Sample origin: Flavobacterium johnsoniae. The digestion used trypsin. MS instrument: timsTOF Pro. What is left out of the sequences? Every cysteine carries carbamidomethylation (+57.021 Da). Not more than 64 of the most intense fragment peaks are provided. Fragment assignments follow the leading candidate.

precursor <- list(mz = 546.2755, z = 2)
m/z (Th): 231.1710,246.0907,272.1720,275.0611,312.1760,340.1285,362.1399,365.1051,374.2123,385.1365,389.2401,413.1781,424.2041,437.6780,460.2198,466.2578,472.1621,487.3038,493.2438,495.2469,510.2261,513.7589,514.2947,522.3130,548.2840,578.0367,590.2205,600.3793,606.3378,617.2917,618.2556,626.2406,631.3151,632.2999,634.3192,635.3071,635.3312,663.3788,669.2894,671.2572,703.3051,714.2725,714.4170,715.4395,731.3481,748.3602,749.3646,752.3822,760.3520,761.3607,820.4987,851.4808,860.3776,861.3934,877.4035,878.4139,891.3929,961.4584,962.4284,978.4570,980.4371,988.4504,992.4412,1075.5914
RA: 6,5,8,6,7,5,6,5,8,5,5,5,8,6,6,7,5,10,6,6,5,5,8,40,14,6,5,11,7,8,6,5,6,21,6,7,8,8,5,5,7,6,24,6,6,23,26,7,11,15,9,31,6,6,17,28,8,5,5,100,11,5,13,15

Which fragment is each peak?
389.2401 [y3+], 617.2917 [y5-NH3+], 634.3192 [y5+], 703.3051 [b6+], 748.3602 [y6+], 860.3776 [y7-NH3+], 877.4035 [y7+], 978.4570 [y8+]

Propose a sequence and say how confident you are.
ITENNMELK, 0.99

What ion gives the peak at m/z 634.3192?
m/z: 634.3192 | Ion: y5+ | Description: the last 5 residues (NMELK), charge 1+

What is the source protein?
Succinylglutamate desuccinylase (BKM63_04800, A0A1J7CPL9), residues 157 to 165; the same sequence is also encoded elsewhere (other genes: 1).

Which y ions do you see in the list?
y3, y5, y6, y7 and y8.